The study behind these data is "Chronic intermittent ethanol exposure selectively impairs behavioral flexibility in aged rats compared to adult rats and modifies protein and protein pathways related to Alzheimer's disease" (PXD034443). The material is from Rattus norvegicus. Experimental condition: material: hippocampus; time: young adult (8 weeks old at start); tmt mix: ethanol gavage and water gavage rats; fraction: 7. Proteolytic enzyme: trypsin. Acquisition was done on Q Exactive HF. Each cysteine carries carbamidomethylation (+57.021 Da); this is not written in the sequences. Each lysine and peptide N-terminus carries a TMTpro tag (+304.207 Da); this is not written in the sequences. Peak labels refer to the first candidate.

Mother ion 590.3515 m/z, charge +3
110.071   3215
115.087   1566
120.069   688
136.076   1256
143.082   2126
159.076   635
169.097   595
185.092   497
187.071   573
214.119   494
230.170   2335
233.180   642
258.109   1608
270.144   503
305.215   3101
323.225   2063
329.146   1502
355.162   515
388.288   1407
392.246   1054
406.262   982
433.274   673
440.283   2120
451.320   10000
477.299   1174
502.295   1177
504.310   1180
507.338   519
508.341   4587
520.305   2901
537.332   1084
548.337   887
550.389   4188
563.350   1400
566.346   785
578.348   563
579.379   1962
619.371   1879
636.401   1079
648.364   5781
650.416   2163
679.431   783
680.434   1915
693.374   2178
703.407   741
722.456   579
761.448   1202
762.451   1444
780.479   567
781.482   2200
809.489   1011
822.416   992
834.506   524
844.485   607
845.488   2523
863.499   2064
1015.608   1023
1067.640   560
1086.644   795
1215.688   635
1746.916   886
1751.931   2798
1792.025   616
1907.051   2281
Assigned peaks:
ion	m/z
y1 +K	451.320
y2 +Q	579.379
y3 +A	650.416
b1 +S	392.246
b2 +Q	520.305
b3 +Q	648.364
b4 +L	761.448
b2-H2O	502.295
b5-H2O	844.485
cleaved tag	305.215
Interpretation: SQQLTVSAAQK [near certain, 99%]
Error: -0.7 ppm
Intensity explained: 29%
Backbone bonds with an ion: 7 of 10
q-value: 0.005
Protein match: Ras/Rap GTPase-activating protein SynGAP (Syngap1, Q9QUH6)
Protein's organism: Rattus norvegicus